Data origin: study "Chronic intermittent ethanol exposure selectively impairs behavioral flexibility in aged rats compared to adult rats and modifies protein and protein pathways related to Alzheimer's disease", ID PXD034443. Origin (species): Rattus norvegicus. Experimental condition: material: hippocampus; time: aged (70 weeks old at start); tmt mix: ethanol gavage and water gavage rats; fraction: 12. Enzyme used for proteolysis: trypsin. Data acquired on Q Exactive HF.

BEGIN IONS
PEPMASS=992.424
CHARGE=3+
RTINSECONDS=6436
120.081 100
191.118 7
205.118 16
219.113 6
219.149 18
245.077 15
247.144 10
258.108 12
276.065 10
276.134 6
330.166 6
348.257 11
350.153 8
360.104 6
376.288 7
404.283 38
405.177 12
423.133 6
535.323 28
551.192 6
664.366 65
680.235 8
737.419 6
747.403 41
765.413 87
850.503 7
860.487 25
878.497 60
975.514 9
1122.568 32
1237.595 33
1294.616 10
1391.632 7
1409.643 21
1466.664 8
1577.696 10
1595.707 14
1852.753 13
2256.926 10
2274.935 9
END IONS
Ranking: {"[TMTpro]-VMETLDEDGDGEC[Carbamidomethyl]DFQEFMAFVS": "99%"}
Modifications: a TMTpro tag on the N-terminus and carbamidomethylation on C13
Chemical formula: C121[13C]7H188N26[15N]2O47S3
Theoretical neutral mass: 2974.2519 Da
Share of listed intensity explained: 98%
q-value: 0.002
Protein: Protein S100-B (S100b, P04631)
Protein positions: 57-79
Protein's organism: Rattus norvegicus
Specificity: one end was not made by the enzyme
Order not fixed by the main ion series: D6-E7, C13-E17, F18-F21, V22-S23
Peak labels:
F immonium 120.081
b4 765.413
b3 664.366
b5 878.497
b4-H2O 747.403
b1 404.283
b8 1237.595
b7 1122.568
b2 535.323
b5-H2O 860.487
b10 1409.643
FV-CO internal 219.149
y2 205.118
DE internal 245.077
b12 1595.707
b14-H2O 1852.753
QE internal 258.108
FQE internal 405.177
C[Carbamidomethyl]D internal 276.065
b9 1294.616
b17-H2O 2256.926
b12-H2O 1577.696
FV internal 247.144
b17 2274.935
b6-H2O 975.514
FMA internal 350.153
b11 1466.664
b10-H2O 1391.632
a5 850.503
a1 376.288
AF-CO internal 191.118
TLD internal 330.166
C[Carbamidomethyl]DF internal 423.133
AF internal 219.113
DED internal 360.104
FQ internal 276.134
a4 737.419
C[Carbamidomethyl]DFQ internal 551.192